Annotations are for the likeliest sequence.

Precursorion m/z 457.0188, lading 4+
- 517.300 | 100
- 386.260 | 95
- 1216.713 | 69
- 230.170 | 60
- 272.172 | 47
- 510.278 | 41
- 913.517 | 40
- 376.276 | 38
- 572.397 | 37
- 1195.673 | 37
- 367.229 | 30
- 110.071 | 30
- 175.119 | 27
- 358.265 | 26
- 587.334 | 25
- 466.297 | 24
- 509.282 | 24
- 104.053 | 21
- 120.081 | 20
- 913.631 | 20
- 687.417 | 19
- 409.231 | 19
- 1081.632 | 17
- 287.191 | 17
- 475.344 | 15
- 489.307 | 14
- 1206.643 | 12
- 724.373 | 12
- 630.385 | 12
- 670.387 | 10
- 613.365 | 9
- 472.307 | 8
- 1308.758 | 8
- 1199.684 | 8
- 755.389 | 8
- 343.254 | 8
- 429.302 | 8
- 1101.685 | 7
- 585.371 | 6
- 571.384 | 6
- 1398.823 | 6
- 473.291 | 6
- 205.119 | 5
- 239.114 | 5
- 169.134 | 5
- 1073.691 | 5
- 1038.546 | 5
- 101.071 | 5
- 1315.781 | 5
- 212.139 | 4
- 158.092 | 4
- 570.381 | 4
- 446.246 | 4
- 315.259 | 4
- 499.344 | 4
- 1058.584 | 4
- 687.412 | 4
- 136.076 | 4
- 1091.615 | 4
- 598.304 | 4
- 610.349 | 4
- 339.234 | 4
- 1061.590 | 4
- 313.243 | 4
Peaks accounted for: 175.119 is y1, 272.172 is y2, 409.231 is y3, 205.119 is y3²⁺, 510.278 is y4, 724.373 is y6, 1081.632 is y7, 1195.673 is y8, 1308.758 is y9, 287.191 is b1, 386.260 is b2, 517.300 is b3, 630.385 is b4, 1101.685 is b6, 1216.713 is b7, 1315.781 is b8, 158.092 is y1-NH3, 1199.684 is b7-NH3, 1398.823 is b9-H2O, 358.265 is a2, 489.307 is a3, 1073.691 is a6, 239.114 is int. TH, 472.307 is int. NK(tmt), 473.291 is int. K(tmt)D, 587.334 is int. NK(tmt)D, 104.053 is immonium M, 110.071 is immonium H, 230.170 is tag ion
What it could be: {"(tmt)-GVMINK(tmt)DVTHPR": 0.99}
PTMs: a TMT 6/10/11-plex tag on the N-terminus and a TMT 6/10/11-plex tag on K6; Chemical formula: C74[13C]8H139N21[15N]2O21S; Monoisotopic mass: 1824.0446 Da; Precursor mass error: +0.8 ppm; Explained intensity: 65%; Cleavages seen: 11 of 11; From protein: T-complex protein 1 subunit gamma (CCT3, P49368); Position in protein: 217-228; Taxon: Homo sapiens; Precursor neutral mass: 1824.046 Da

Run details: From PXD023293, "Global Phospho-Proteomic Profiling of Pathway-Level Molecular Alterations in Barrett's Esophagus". The sample originates from Homo sapiens. The sample: material: esophageal biopsy; multiplexed: Barrett's esophagus, paired adjacent normal and non-Barrett's control biopsies. The digest was prepared with trypsin. MS used: Q Exactive HF-X. Processing: isotope clusters collapsed and converted to charge 1; other peaks left as measured.